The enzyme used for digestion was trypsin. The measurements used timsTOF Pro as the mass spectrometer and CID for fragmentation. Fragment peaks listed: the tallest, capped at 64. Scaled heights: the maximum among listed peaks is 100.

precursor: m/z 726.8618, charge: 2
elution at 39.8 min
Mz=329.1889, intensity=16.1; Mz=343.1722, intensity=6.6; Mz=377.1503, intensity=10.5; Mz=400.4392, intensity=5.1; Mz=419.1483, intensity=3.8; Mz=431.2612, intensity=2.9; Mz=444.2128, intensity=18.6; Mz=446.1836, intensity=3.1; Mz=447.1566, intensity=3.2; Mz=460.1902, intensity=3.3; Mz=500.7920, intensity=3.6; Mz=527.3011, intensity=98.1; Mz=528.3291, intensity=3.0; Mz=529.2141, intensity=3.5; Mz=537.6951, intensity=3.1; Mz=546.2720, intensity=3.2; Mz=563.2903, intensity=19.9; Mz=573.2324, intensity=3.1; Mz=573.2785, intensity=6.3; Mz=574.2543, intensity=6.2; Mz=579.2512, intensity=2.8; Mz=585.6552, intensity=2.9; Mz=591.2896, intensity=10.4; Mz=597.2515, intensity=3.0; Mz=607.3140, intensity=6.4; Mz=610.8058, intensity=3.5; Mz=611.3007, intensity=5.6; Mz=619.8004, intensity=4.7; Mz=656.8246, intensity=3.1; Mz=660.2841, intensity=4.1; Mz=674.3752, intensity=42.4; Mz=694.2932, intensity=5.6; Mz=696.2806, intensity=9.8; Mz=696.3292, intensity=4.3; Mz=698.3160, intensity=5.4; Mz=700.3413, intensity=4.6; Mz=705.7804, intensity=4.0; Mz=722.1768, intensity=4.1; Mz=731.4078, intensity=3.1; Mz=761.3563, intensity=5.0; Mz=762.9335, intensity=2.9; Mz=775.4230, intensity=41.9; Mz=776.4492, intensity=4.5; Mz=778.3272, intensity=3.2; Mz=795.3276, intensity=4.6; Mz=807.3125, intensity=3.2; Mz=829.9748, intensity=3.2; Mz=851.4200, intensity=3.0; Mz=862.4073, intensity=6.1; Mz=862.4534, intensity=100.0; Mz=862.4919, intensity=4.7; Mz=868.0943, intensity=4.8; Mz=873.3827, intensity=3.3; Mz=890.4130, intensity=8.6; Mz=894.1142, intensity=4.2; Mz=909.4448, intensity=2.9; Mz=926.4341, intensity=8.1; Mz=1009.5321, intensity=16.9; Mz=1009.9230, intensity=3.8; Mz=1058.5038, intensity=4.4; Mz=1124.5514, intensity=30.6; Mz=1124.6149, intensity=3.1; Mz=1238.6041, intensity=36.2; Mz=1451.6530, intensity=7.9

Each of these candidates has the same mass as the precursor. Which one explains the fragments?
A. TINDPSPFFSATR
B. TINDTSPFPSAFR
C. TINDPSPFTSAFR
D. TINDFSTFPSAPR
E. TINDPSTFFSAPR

Selected: D, TINDFSTFPSAPR. The matched b and y ions number 4 for A, 4 for B, 4 for C, 9 for D and 4 for E.

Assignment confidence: 99%
Ion assignments:
b3 329.1889
internal NDF 377.1503
b4 444.2128
y5 527.3011
a5 563.2903
b5-H2O 573.2785
b5-NH3 574.2543
b5 591.2896
y11-H2O++ 610.8058
y11-NH3++ 611.3007
y11++ 619.8004
y6 674.3752
b7-H2O 761.3563
y7 775.4230
y8 862.4534
b8 926.4341
y9 1009.5321
y10 1124.5514
y11 1238.6041